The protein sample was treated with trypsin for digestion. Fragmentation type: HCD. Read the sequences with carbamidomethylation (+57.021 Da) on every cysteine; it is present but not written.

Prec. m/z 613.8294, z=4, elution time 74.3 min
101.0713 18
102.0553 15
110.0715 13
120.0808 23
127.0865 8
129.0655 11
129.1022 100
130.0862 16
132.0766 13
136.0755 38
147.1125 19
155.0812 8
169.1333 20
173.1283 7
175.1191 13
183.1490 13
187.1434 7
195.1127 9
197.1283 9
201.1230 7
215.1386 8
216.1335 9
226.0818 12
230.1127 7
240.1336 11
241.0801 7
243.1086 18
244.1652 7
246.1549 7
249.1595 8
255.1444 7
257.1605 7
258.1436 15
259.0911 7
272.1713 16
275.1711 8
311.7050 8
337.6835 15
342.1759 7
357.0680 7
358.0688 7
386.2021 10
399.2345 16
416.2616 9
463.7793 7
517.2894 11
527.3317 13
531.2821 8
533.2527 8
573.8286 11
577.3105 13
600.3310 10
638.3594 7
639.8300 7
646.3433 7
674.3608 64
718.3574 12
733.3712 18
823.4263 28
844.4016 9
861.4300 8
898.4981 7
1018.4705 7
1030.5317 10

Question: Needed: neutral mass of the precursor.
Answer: The neutral mass is 2451.288 Da, from (m/z − 1.00728) × 4.

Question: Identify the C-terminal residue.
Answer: Lysine (K).

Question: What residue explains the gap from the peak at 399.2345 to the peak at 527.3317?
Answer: Observed difference: 128.0972. Matching residue: lysine (K). Residue mass: 128.0950.

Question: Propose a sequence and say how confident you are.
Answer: RIEKLEEYITTSKQSLEEQK
Match confidence: high, 99%

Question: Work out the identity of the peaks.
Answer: 147.1125 (y1); 275.1711 (y2); 533.2527 (y4); 646.3433 (y5); 733.3712 (y6); 861.4300 (y7); 639.8300 (y11++); 399.2345 (b3); 527.3317 (b4); 898.4981 (b7); 531.2821 (b8++); 129.1022 (y1-H2O); 130.0862 (y1-NH3); 257.1605 (y2-H2O); 258.1436 (y2-NH3); 386.2021 (y3-H2O); 844.4016 (y7-NH3); 127.0865 (b2-NH3++); 311.7050 (b5-H2O++); 101.0713 (Imm-Q); 102.0553 (Imm-E); 136.0755 (Imm-Y)

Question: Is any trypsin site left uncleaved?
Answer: 3, on the C-terminal side of R1, K4 and K13.

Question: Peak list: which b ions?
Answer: b3, b4, b7 and b8.

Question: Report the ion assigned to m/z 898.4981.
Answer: m/z 898.4981 corresponds to b7, i.e. the first 7 residues (RIEKLEE), charge 1+.